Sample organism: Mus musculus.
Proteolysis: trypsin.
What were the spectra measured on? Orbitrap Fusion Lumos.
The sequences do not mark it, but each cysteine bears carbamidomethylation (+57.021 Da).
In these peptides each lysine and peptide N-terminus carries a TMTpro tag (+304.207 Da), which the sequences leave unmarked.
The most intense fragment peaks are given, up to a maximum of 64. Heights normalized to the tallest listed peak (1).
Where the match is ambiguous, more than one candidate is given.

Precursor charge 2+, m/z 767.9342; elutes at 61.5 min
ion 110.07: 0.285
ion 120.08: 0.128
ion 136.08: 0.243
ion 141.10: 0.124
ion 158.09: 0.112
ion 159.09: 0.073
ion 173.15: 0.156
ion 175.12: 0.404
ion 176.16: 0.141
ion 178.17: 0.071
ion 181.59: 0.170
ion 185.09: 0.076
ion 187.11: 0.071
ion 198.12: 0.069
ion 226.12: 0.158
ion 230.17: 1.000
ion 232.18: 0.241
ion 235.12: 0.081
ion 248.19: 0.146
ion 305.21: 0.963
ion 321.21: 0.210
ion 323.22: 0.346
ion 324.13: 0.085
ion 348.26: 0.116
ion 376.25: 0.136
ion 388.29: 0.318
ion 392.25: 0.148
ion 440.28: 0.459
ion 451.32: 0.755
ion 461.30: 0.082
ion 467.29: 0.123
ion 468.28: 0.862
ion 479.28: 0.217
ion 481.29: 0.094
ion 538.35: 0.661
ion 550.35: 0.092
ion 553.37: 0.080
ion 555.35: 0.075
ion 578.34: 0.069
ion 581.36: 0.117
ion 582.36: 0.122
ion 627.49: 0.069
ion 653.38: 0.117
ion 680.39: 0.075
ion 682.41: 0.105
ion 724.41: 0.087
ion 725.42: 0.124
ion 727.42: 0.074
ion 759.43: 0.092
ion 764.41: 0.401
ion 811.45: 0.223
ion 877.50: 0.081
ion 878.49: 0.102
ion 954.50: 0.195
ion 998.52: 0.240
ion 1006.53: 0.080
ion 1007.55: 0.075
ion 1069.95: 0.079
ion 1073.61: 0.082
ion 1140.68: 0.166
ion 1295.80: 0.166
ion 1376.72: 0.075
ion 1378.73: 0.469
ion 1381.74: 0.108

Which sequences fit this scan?
YITEADSK (high)

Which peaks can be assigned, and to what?
imm. Y = 136.08; whole tag = 305.21; a1 = 440.28; y1 = 451.32; b1 = 468.28; y2 = 538.35; a2 = 553.37; b2 = 581.36; y3 = 653.38; b3 = 682.41; y4 = 724.41; b4 = 811.45; y6 = 954.50

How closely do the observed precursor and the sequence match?
+0.2 ppm, based on a calculated m/z of 767.9341.

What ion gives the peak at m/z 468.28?
m/z 468.28 is identified as b1, representing the first residue (Y), charge 1+.